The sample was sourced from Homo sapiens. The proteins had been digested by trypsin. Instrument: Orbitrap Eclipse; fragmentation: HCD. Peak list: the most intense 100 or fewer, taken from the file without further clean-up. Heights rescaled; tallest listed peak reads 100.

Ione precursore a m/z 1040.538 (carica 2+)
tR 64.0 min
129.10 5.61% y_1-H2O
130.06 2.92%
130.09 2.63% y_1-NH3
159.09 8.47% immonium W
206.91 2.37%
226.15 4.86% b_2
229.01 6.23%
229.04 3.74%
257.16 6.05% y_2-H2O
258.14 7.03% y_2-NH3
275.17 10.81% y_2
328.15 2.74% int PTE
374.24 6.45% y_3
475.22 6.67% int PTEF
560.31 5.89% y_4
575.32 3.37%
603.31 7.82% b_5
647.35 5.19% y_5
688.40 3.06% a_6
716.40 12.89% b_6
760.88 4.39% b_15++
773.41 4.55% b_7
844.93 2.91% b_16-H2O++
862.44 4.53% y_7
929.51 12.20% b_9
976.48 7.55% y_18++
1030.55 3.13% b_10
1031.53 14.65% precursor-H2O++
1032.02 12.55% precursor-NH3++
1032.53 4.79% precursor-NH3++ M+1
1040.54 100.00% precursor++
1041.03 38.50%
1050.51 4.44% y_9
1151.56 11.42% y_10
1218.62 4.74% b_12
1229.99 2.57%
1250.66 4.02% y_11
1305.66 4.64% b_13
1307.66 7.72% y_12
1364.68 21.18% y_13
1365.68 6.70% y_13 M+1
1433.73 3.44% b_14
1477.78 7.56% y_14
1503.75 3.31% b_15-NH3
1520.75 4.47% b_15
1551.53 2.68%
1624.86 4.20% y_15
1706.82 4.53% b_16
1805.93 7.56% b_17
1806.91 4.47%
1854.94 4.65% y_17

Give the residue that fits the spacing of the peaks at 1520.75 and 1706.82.
With a residue mass of 186.08, tryptophan (W) matches the gap of 186.07.

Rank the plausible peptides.
KPTEFIGGVTSTSQSWVQK (99%)

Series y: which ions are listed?
y2, y3, y4, y5, y7, y9, y10, y11, y12, y13, y14, y15, y17 and y18.